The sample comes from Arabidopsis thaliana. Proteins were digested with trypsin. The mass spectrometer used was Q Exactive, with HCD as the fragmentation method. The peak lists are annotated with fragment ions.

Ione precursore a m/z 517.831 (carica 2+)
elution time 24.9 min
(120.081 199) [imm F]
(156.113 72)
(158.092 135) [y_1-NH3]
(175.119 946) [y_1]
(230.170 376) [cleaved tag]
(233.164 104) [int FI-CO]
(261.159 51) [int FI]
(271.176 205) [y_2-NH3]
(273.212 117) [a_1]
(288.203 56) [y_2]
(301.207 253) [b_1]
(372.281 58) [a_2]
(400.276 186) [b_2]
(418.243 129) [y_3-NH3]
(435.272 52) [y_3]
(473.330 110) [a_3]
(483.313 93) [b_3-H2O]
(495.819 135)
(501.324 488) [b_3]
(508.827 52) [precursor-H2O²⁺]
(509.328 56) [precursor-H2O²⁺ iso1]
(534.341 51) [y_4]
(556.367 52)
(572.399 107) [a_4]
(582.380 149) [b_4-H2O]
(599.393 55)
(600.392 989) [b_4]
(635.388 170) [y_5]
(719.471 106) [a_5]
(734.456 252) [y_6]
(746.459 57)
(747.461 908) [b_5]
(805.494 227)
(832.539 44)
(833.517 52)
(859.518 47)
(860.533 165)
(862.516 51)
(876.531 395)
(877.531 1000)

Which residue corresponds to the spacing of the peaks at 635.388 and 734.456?
Subtraction gives 99.068, which matches the residue mass of valine (V) (99.068).

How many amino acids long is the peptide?
Number of residues: 7.

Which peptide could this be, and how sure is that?
(tmt)-AVTVFIR (99%)

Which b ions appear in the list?
b1, b2, b3, b4 and b5.

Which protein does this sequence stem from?
T-complex protein 1 subunit epsilon (CCT5, O04450), residues 378 to 384; it is shared, with other genes numbering 1.